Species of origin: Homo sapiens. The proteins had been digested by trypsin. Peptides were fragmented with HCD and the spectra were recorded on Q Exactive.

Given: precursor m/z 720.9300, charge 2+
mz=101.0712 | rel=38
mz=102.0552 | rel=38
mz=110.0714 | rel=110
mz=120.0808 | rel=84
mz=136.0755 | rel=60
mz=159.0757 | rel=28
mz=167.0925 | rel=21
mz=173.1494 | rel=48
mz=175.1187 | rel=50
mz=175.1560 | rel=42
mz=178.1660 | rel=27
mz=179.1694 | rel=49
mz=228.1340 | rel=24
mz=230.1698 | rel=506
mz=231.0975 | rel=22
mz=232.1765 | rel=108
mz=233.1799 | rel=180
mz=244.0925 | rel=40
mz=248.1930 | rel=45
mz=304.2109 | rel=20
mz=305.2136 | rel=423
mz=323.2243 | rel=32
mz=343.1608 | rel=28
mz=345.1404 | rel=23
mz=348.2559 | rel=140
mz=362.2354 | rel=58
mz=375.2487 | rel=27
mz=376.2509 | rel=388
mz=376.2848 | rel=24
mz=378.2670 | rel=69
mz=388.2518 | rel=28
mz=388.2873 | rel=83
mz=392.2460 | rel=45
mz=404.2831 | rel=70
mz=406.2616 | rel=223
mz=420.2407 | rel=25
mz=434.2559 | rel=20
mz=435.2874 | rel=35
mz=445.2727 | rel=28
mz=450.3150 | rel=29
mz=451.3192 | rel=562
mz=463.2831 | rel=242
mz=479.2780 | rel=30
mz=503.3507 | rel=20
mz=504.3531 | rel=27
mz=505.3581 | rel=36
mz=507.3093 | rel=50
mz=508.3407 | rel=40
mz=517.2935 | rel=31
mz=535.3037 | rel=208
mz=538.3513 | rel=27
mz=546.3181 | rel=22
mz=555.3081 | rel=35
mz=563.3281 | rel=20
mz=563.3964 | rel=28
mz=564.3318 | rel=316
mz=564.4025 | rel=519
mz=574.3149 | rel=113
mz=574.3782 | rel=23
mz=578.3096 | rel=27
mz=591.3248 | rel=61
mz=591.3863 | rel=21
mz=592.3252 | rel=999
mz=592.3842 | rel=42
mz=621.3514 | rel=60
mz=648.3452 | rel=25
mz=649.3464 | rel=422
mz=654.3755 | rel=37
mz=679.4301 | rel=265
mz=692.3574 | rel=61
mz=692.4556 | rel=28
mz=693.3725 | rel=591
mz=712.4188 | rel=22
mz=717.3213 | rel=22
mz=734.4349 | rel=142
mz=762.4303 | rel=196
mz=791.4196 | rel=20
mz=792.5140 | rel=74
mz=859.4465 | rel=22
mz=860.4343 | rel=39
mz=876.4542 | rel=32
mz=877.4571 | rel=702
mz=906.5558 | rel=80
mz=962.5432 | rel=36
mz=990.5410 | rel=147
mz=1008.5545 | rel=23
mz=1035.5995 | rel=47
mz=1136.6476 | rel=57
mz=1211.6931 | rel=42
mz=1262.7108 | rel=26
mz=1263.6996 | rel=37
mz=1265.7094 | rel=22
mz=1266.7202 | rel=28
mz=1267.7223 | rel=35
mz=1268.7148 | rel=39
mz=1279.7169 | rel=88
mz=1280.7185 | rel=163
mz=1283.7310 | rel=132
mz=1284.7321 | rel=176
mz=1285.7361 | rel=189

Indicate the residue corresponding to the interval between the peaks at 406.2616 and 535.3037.
The gap equals 129.0421 and corresponds to glutamate (E), which has a residue mass of 129.0426.

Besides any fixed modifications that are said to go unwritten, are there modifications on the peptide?
Yes, this peptide carries a TMTpro tag on the N-terminus and a TMTpro tag on K7.

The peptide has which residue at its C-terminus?
Lysine, K.

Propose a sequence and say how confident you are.
(+304.21)-TENIDIK(+304.21), probability 99%

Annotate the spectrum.
451.3192 → y1
564.4025 → y2
679.4301 → y3
792.5140 → y4
906.5558 → y5
1035.5995 → y6
406.2616 → b1
535.3037 → b2
649.3464 → b3
762.4303 → b4
877.4571 → b5
990.5410 → b6
445.2727 → y5-NH3++
517.2935 → b2-H2O
859.4465 → b5-H2O
860.4343 → b5-NH3
378.2670 → a1
507.3093 → a2
621.3514 → a3
734.4349 → a4
962.5432 → a6
712.4188 → prec-NH3++
343.1608 → internal NID
102.0552 → immonium E
305.2136 → intact tag

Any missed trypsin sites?
No.

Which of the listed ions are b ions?
b1, b2, b3, b4, b5 and b6.

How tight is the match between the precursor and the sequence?
-1.8 ppm, based on a calculated m/z of 720.9313.